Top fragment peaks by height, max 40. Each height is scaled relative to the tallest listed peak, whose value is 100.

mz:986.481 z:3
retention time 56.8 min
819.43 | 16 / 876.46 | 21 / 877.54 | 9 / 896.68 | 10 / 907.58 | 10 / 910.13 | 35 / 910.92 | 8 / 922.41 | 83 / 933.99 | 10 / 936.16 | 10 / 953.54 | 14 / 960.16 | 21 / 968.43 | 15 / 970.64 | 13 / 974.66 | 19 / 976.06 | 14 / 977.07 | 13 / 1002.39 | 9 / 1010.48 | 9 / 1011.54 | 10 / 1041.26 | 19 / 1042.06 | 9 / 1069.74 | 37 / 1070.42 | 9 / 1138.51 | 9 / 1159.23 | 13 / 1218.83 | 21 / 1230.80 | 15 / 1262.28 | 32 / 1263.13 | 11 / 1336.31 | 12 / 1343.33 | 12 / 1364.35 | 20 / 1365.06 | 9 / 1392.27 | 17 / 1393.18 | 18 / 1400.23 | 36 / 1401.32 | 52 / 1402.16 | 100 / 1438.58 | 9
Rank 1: (tmt)-VVSHSSSPVGGPEGERQGAIC(cam)DSEMR
P(correct): 90%
Elemental formula: C117[13C]4H198N37[15N]O44S2
Theoretical neutral mass: 2956.3970 Da
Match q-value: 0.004
Protein's organism: Homo sapiens
Precursor neutral mass: 2956.421 Da
Stretches of unproven order: V1-P8, V9-P12, E13-A19, I20-D22, E24-M25
Explained peaks:
* 819.43 = y14++
* 896.68 = b16++ or y16++
* 910.13 = y7
* 974.66 = y18++
* 1010.48 = b8
* 1218.83 = b22++
* 1262.28 = b23++
* 1392.27 = b25++

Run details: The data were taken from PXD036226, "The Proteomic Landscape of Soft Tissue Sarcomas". The sample was prepared from Homo sapiens. Proteomic profiling of formalin-fixed paraffin-embedded tumour specimens from 321 soft tissue sarcoma patients across 11 histological subtypes, to find molecular subgroups and prognostic signatures. Samples were multiplexed with TMT 11-plex alongside a pooled reference channel and fractionated, so each run holds a mix of patients. Sample details: material: formalin-fixed paraffin-embedded tumour tissue; clinical group: soft tissue sarcoma; mixed: 10 sarcoma patient samples plus pooled reference; fraction: high-pH fraction 04. Proteins were proteolysed with trypsin. Tandem mass spectra were obtained on Orbitrap Fusion Lumos by means of CID fragmentation. Fragment masses are of low resolution, good to about 0.5 m/z.